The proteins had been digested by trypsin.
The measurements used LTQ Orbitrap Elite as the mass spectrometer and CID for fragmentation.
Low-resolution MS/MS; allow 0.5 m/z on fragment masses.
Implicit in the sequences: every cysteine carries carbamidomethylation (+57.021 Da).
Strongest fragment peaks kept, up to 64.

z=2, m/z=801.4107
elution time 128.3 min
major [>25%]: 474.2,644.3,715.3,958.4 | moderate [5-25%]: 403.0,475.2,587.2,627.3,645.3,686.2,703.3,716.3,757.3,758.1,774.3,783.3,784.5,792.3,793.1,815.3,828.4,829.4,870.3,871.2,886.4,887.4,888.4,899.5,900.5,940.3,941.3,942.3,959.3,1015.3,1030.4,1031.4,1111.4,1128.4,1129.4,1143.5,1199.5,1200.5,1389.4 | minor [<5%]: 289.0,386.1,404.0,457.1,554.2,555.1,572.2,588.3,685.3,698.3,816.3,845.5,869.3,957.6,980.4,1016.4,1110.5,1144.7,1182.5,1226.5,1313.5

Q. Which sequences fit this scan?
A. GNASEIMALAGIANGGR - very high

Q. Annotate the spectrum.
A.
| m/z | ion |
|---|---|
| 644.3 | y7 |
| 958.4 | b10 |
| 715.3 | y8 |
| 474.2 | y5 |
| 645.3 | y7 M+1 |
| 959.3 | b10 M+1 |
| 403.0 | y4 |
| 587.2 | y6 |
| 1128.4 | b12 |
| 828.4 | y9 |
| 1030.4 | y11 |
| 887.4 | b9 |
| 941.3 | b10-NH3 |
| 716.3 | y8 M+1 |
| 899.5 | y10 |
| 870.3 | b9-NH3 |
| 1199.5 | b13 |
| 1129.4 | b12 M+1 |
| 1015.3 | b11 |
| 774.3 | b8 |
| 792.3 | precursor-H2O++ |
| 475.2 | y5 M+1 |
| 829.4 | y9 M+1 |
| 757.3 | b8-NH3 |
| 1200.5 | b13 M+1 |
| 900.5 | y10 M+1 |
| 942.3 | b10-NH3 M+1 |
| 703.3 | b7 |
| 1143.5 | y12 |
| 1031.4 | y11 M+1 |
| 686.2 | b7-NH3 |
| 1111.4 | b12-NH3 |
| 627.3 | y7-NH3 |
| 940.3 | b10-H2O |
| 888.4 | b9 M+1 |
| 871.2 | b9-NH3 M+1 |
| 457.1 | y5-NH3 |
| 555.1 | b6-NH3 |
| 1016.4 | b11 M+1 |
| 554.2 | b6-H2O |
| 289.0 | y3 |
| 1313.5 | b14 |
| 698.3 | y8-NH3 |
| 1182.5 | b13-NH3 |
| 386.1 | y4-NH3 |
| 588.3 | y6 M+1 |
| 404.0 | y4 M+1 |
| 1144.7 | y12 M+1 |
| 869.3 | b9-H2O |
| 1110.5 | b12-H2O |
| 685.3 | b7-H2O |